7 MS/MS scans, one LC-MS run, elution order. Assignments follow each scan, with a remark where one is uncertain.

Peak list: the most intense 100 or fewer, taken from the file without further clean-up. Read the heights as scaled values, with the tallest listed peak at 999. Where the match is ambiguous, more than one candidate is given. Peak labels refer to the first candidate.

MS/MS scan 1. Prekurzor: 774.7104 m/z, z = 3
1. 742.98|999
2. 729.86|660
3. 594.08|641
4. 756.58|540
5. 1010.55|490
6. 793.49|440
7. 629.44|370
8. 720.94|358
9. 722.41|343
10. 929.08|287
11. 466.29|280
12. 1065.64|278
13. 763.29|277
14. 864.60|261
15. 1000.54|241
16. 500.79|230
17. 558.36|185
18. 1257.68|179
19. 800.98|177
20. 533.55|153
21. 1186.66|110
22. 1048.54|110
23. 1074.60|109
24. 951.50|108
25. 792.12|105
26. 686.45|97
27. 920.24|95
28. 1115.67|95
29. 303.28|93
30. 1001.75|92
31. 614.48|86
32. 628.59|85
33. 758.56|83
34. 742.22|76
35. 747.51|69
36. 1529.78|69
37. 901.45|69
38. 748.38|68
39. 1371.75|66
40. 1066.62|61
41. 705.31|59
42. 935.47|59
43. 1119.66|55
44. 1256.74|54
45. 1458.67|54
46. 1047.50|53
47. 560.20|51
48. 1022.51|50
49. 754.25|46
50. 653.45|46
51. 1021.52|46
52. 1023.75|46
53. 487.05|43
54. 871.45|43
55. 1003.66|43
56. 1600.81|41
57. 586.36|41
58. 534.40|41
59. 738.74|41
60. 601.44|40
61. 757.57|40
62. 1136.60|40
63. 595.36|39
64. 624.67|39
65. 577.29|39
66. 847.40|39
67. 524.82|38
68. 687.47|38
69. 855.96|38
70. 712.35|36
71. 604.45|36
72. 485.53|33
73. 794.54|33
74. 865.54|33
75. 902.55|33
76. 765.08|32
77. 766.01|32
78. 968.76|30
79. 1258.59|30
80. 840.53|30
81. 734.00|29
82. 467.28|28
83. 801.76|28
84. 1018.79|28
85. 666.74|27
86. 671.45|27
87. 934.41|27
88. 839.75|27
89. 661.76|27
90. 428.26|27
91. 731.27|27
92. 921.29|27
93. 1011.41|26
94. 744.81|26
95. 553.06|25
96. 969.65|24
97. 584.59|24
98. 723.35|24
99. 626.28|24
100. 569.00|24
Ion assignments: none
Sequences that fit: no peptide assigned

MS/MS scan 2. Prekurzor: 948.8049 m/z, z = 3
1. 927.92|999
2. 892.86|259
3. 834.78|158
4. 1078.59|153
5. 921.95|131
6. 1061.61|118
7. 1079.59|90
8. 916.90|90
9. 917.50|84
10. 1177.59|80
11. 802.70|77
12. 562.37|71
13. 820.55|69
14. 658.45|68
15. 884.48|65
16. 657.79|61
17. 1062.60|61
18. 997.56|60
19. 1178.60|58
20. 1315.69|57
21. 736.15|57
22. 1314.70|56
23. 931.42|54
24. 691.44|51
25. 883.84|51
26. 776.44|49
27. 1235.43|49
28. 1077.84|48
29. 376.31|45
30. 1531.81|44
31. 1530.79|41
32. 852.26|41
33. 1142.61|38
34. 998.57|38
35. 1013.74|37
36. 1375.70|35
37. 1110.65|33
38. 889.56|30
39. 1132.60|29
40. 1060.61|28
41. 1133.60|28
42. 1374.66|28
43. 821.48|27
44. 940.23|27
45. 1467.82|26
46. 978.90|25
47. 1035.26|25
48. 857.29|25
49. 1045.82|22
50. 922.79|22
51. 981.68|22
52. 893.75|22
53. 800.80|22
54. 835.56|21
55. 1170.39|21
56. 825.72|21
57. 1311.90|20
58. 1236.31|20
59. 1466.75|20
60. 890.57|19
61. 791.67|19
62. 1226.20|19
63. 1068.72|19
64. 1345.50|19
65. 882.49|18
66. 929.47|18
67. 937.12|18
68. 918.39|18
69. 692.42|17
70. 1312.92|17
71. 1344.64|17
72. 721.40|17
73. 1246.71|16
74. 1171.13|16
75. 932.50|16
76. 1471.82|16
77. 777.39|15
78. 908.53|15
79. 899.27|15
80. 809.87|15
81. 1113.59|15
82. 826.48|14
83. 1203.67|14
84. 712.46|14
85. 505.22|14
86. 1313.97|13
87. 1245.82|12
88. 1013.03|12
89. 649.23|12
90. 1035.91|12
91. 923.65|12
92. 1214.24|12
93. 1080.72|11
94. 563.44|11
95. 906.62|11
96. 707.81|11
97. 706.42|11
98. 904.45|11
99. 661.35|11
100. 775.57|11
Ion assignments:
376.31,y1 +K(tmt)
562.37,y3 +GE
691.44,y4 +E
820.55,y5 +E
1078.59,y7 +EE
1177.59,y8 +V
1314.70,y9 +H
736.15,y11++ +GV
892.86,y14++ +ALE
1035.26,y17++ +LGN(deam)
776.44,b5
889.56,b6 +L
1061.61,b8 +GN(deam)
1132.60,b9 +A
1374.66,b11 +LE
1530.79,b13 +GV
834.78,b14++ +H
931.42,y6-H2O
1060.61,y7-H2O
563.44,y3 13C
692.42,y4 13C
777.39,b5 13C
821.48,y5 13C
890.57,b6 13C
932.50,y6-H2O 13C
1062.60,b8 13C
1079.59,y7 13C
1178.60,y8 13C
1315.69,y9 13C
1531.81,b13 13C
Sequences that fit:
* (tmt)-M(ox)ENGVLGN(deam)ALEGVHVEEEEGEK(tmt)	0.70
* (tmt)-M(ox)EN(deam)GVLGNALEGVHVEEEEGEK(tmt)	0.20
Same sequence; the site is what is uncertain.
Taxon: Homo sapiens

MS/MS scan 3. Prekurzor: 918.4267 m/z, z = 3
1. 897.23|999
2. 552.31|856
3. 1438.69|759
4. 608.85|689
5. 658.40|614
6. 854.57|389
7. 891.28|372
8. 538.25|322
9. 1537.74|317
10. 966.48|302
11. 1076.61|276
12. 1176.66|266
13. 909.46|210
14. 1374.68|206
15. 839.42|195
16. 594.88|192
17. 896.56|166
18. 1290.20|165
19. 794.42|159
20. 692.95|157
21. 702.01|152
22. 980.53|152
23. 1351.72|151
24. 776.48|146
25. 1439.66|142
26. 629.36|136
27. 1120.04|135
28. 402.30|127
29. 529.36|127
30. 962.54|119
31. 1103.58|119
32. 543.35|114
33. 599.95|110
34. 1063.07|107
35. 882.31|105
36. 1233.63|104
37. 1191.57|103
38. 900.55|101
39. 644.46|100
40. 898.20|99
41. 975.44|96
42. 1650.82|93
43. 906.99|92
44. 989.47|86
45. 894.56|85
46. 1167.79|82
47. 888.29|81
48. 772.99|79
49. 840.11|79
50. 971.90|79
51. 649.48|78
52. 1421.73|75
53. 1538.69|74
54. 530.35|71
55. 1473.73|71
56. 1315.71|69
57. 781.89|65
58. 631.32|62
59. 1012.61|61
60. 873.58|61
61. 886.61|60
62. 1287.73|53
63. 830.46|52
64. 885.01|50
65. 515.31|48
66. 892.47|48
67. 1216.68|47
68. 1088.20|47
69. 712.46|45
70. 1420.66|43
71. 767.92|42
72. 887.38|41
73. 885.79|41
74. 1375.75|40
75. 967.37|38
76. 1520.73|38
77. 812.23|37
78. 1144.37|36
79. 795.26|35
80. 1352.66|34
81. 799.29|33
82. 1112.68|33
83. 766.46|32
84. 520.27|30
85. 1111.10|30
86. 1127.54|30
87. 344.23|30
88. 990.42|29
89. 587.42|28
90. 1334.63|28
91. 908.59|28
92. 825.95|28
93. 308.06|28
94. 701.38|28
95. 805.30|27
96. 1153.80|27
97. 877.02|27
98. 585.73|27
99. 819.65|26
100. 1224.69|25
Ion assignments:
402.30,y3 +NLR
515.31,y4 +I
629.36,y5 +N
776.48,y6 +M(ox)
962.54,y7 +W
1076.61,y8 +N
1191.57,y9 +D
1351.72,y10 +C(cam)
1438.69,y11 +S
1537.74,y12 +V
1650.82,y13 +L
825.95,y13++
894.56,y14++ +H
1112.68,y18++
344.23,b1 +(tmt)-N
631.32,b4 +GET
794.42,b5 +Y
909.46,b6 +N(deam)
966.48,b7 +G
1103.58,b8 +H
552.31,b8++
1216.68,b9 +L
608.85,b9++
1315.71,b10 +V
658.40,b10++
702.01,b11++ +S
781.89,b12++ +C(cam)
839.42,b13++ +D
896.56,b14++ +N
989.47,b15++ +W
1063.07,b16++ +M(ox)
1120.04,b17++ +N
1176.66,b18++ +I
1233.63,b19++ +N
1290.20,b20++ +L
1334.63,y10-NH3
1420.66,y11-H2O
1520.73,y12-NH3
692.95,b11-H2O++
830.46,b13-H2O++
1167.79,b18-H2O++
766.46,a5
980.53,y16++ or b15-H2O++
795.26,b5 13C
967.37,b7 13C
1352.66,y10 13C
1439.66,y11 13C
1538.69,y12 13C
Sequences that fit:
* (tmt)-NGETYN(deam)GHLVSC(cam)DNWM(ox)NINLR	0.99
Chemical formula: C113[13C]4H178N33[15N]O39S2
Taxon: Homo sapiens

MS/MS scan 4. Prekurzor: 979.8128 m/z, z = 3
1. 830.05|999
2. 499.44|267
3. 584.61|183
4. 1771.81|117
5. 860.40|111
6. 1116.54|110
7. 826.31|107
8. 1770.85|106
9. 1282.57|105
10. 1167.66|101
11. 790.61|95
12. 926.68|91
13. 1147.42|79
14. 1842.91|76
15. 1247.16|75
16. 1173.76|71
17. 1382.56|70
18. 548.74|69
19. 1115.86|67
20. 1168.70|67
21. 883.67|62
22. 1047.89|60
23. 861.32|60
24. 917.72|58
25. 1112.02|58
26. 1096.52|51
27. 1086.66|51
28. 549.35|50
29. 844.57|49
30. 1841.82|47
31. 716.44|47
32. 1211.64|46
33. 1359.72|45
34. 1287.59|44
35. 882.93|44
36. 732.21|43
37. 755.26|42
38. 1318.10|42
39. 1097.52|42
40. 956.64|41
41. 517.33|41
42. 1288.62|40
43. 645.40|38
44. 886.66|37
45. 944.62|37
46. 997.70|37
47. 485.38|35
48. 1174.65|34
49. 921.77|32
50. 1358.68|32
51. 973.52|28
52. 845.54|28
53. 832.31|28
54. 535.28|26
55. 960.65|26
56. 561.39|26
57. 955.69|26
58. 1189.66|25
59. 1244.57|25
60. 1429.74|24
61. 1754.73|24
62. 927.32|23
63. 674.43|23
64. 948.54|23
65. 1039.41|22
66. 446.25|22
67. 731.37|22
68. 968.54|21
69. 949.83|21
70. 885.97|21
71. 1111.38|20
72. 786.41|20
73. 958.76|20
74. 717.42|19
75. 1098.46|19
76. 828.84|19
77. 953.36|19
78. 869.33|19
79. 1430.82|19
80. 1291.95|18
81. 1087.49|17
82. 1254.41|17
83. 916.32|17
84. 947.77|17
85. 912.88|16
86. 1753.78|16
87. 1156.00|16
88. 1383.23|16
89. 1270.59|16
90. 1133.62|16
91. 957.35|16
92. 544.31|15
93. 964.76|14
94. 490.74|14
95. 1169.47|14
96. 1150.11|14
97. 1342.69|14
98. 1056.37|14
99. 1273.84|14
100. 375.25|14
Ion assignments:
446.25,y4
517.33,y5 +A
645.40,y6 +Q
716.44,y7 +A
844.57,y8 +Q
973.52,y9 +E
1086.66,y10 +L
1173.76,y11 +S
1287.59,y12 +N
1358.68,y13 +A
1429.74,y14 +A
1770.85,y17 +PS(fo)E
885.97,y17++
1841.82,y18 +A
561.39,b3 +(tmt)-MAE
674.43,b4 +I
731.37,b5 +G
860.40,b6 +E
997.70,b7 +H
1096.52,b8 +V
1167.66,b9 +A
584.61,b9++
790.61,b13++
882.93,b15++ +AN
926.68,b16++ +S
1282.57,b23++
830.05,y24-H2O+++
499.44,b7++ or y5-H2O
826.31,b14++ or y8-H2O
717.42,y7 13C
845.54,y8 13C
861.32,b6 13C
1087.49,y10 13C
1097.52,b8 13C
1168.70,b9 13C
1174.65,y11 13C
1288.62,y12 13C
1430.82,y14 13C
1771.81,y17 13C
Sequences that fit:
* (tmt)-MAEIGEHVAPS(fo)EAANSLEQAQAAAER	0.85
Chemical formula: C119[13C]4H198N35[15N]O45S
Taxon: Homo sapiens

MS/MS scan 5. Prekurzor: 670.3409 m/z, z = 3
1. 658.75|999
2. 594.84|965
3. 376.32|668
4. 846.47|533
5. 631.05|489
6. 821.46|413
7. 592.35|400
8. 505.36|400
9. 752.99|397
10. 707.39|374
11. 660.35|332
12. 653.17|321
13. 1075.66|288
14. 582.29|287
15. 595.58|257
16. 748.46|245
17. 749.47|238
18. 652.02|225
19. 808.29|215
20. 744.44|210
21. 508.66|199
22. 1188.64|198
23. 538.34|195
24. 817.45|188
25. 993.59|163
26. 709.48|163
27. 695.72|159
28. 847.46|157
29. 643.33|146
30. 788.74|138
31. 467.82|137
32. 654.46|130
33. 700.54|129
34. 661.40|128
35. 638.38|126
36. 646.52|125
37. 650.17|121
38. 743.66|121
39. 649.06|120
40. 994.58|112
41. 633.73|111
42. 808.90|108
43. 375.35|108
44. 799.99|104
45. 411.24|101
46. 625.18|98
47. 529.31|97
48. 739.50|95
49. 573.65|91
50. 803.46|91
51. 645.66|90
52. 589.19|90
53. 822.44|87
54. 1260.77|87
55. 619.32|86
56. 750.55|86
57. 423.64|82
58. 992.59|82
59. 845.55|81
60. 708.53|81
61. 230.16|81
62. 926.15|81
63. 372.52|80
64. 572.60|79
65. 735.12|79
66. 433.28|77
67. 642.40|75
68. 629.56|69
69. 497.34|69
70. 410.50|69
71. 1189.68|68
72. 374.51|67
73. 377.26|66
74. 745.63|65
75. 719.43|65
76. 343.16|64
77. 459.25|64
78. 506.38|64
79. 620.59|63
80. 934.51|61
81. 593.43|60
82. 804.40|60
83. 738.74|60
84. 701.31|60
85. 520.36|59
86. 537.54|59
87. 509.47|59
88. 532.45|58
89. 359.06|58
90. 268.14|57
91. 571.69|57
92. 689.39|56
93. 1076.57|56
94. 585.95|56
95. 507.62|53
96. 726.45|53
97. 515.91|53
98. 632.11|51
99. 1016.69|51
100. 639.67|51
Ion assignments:
376.32,y1 +K(tmt)
505.36,y2 +E
592.35,y3 +S
707.39,y4 +D
821.46,y5 +N
411.24,y5++
934.51,y6 +L
467.82,y6++
582.29,y8++ +NN(deam)
343.16,b1 +(tmt)-L
529.31,b3 +GE
660.35,b4 +M
846.47,b5 +W
1075.66,b7 +NN(deam)
538.34,b7++
1188.64,b8 +L
594.84,b8++
652.02,b9++ +N
709.48,b10++ +D
752.99,b11++ +S
817.45,b12++ +E
689.39,y4-H2O
803.46,y5-H2O
642.40,b4-H2O
585.95,b8-H2O++
700.54,b10-H2O++
377.26,y1 13C
506.38,y2 13C
593.43,y3 13C
661.40,b4 13C
708.53,y4 13C
822.44,y5 13C
847.46,b5 13C
1076.57,b7 13C
1189.68,b8 13C
Sequences that fit:
* (tmt)-LGEMWNN(deam)LNDSEK(tmt)	0.50
* (tmt)-LGEMWN(deam)NLNDSEK(tmt)	0.45
Same sequence; the site is what is uncertain.
Taxon: Homo sapiens

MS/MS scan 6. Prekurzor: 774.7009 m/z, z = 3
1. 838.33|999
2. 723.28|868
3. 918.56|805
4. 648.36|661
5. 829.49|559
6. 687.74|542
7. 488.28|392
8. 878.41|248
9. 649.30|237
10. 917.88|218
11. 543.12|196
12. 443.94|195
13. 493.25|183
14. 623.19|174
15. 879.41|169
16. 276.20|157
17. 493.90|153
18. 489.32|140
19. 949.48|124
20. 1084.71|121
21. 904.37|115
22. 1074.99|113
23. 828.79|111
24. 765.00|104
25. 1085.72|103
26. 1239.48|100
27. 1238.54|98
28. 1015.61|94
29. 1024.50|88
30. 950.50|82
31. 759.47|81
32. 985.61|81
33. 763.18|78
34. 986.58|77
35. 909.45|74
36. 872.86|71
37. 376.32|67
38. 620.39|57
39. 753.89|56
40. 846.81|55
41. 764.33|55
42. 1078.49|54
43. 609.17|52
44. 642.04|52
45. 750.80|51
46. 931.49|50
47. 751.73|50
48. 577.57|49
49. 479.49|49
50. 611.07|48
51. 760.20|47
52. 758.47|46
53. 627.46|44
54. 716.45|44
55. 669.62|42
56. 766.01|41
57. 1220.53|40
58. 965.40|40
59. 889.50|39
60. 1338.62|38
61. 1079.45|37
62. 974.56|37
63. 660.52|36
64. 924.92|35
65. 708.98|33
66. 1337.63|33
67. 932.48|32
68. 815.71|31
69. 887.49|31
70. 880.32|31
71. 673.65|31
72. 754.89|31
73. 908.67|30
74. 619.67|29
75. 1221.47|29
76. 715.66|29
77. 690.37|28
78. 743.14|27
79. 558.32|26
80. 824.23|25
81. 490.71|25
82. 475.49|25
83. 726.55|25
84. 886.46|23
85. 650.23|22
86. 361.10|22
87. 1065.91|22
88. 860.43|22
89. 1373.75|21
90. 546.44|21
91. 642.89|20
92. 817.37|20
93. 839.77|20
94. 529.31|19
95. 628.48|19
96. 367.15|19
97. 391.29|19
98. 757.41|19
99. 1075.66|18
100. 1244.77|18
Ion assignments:
276.20,y2 +TR
391.29,y3 +D
488.28,y4 +P
648.36,y5 +C(cam)
878.41,y7 +TQ(deam)
949.48,y8 +A
1078.49,y9 +E
1238.54,y10 +C(cam)
1337.63,y11 +V
627.46,b3 +(tmt)-HFI
758.47,b4 +M
886.46,b5 +Q
443.94,b5++
985.61,b6 +V
493.25,b6++
1084.71,b7 +V
543.12,b7++
1244.77,b8 +C(cam)
623.19,b8++
1373.75,b9 +E
687.74,b9++
723.28,b10++ +A
838.33,b12++ +TQ(deam)
917.88,b13++ +C(cam)
1074.99,b16++ +PDT
860.43,y7-H2O
931.49,y8-H2O
1220.53,y10-H2O
489.32,y4 13C
628.48,b3 13C
649.30,y5 13C
879.41,y7 13C
950.50,y8 13C
1079.45,y9 13C
1085.72,b7 13C
Sequences that fit:
* (tmt)-HFIMQVVC(cam)EATQ(deam)C(cam)PDTR	0.98
Chemical formula: C95[13C]4H157N26[15N]O31S3
Taxon: Homo sapiens

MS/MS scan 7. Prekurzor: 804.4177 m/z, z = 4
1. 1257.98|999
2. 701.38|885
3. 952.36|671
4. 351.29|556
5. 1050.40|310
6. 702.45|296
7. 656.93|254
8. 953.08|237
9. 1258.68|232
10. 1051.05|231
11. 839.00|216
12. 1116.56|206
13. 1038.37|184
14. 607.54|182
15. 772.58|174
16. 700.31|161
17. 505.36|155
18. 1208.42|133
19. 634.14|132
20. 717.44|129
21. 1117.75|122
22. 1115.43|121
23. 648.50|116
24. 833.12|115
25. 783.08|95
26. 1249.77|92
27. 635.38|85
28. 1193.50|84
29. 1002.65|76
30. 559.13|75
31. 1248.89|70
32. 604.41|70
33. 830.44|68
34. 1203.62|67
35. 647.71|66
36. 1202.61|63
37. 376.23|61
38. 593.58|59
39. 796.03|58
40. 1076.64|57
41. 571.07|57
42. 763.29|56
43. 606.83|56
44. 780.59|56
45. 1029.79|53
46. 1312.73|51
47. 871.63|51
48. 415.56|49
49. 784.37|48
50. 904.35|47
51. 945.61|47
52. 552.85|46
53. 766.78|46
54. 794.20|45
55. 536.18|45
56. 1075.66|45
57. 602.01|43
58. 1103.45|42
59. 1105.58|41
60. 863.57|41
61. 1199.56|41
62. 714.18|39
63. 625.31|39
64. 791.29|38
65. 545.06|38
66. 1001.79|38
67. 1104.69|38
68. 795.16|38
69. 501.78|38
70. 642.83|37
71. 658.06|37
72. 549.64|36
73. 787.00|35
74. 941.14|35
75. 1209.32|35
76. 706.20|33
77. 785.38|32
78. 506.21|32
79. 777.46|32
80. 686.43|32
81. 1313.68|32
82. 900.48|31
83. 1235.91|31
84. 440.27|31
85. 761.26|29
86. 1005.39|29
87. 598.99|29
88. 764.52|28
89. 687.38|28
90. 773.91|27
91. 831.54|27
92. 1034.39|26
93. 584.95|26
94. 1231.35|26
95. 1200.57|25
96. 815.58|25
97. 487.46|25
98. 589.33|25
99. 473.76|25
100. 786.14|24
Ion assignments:
376.23,y1 +K(tmt)
505.36,y2 +E
604.41,y3 +V
701.38,y4 +P
351.29,y4++
952.36,y15++
1050.40,y17++ +PV
1193.50,y20++ +N(deam)GN
1249.77,y21++ +I
953.08,y24+++ +TEQ
589.33,b3 +(tmt)-ETE
717.44,b4 +Q
830.44,b5 +I
945.61,b6 +N(deam)
1002.65,b7 +G
1116.56,b8 +N
607.54,b9++ +P
1312.73,b10 +V
656.93,b10++
1038.37,b17++
1115.43,b19++ +PG
1208.42,b20++ +W
1257.98,b21++ +V
772.58,y12-H2O++
506.21,y2 13C
702.45,y4 13C
831.54,b5 13C
1117.75,b8 13C
Sequences that fit:
* (tmt)-ETEQIN(deam)GNPVPDENGHIPGWVPVEK(tmt)	0.95
Chemical formula: C137[13C]8H222N34[15N]2O46
Taxon: Homo sapiens

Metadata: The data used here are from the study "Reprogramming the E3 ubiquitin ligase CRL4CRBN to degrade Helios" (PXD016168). This sample is of Homo sapiens origin. The sample: run type: fraction series; strain: Jurkat; material: cells; health: T-cell acute lymphoblastic leukemia cell line; time: 4 hours; tmt channels: vehicle (DMSO) x3, ALV1 1 µM, ALV2 1 µM; fraction: 24. The proteins were cleaved with trypsin. Spectra from Orbitrap Fusion Lumos, fragmentation method CID. Expect fragment mass errors of up to 0.5 m/z.